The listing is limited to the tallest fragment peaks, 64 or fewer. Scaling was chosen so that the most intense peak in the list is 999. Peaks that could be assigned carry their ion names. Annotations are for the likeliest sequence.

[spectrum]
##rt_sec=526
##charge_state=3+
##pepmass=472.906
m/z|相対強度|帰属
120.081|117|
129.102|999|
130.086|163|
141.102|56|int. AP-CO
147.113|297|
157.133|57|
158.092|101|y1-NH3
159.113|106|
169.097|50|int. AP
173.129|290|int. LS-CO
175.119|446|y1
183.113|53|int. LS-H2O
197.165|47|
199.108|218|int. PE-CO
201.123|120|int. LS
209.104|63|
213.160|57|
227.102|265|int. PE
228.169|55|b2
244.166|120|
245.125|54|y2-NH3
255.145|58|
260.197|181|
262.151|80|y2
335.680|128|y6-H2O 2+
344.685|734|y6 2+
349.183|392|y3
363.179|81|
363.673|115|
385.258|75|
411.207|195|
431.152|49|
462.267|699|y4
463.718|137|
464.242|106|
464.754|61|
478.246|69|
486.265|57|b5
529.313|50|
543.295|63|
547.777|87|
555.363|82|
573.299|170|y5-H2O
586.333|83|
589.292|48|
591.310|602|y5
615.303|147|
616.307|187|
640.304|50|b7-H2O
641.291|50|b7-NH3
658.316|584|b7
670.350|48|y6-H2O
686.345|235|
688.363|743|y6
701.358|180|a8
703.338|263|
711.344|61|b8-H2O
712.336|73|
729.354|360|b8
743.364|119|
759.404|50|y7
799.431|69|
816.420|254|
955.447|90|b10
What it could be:
1. KVGNSGDAPELSSR | 99%
Mods: none | Molecular formula: C57H97N19O23 | Theoretical neutral mass: 1415.7005 Da | Bonds covered: 9 of 13 | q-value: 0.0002 | Measured neutral mass: 1415.696 Da | Stretches of unproven order: K1-V2, G3-S5, G6-D7

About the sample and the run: Recorded for this sample: strain: H9c2. Protease used: trypsin. These are HCD spectra.